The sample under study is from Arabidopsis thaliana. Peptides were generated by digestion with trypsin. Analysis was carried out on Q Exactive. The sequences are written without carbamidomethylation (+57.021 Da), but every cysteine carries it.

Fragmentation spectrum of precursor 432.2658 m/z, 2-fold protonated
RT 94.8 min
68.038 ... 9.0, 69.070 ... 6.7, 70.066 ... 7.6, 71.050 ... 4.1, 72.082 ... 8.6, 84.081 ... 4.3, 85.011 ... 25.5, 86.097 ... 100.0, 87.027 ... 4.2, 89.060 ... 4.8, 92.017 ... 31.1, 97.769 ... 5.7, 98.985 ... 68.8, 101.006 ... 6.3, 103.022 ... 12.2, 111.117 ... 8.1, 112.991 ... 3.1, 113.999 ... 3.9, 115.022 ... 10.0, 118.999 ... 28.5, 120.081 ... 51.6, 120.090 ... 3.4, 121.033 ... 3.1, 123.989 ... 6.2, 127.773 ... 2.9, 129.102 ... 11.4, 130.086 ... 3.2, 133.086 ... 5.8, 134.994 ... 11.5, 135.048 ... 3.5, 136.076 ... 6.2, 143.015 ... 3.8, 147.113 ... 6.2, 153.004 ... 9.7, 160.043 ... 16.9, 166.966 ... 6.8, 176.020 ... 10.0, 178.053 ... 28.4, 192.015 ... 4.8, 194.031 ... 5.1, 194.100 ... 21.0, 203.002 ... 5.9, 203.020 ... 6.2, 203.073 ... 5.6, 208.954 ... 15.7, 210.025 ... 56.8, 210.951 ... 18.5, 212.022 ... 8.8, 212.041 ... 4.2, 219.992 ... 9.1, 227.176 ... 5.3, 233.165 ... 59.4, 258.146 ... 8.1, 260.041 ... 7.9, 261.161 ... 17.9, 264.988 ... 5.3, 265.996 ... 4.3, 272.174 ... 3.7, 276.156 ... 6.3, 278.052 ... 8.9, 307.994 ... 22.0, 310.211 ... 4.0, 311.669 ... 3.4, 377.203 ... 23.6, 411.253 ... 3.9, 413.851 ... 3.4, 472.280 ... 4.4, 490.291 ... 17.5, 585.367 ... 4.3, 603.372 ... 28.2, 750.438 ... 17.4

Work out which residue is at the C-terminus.
That is lysine (K).

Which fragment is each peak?
147.113 -> y1, 276.156 -> y2, 377.203 -> y3, 490.291 -> y4, 603.372 -> y5, 750.438 -> y6, 261.161 -> b2, 129.102 -> y1-H2O, 130.086 -> y1-NH3, 258.146 -> y2-H2O, 472.280 -> y4-H2O, 585.367 -> y5-H2O, 233.165 -> a2, 84.081 -> imm(K-NH3), 86.097 -> imm(L/I), 120.081 -> imm(F)

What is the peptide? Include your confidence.
LFLLTEK
Match confidence: near certain

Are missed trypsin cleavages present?
Missed cleavages: none.

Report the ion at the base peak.
The peak at m/z 86.097 is assigned to imm(L/I), which represents the immonium ion of leucine or isoleucine.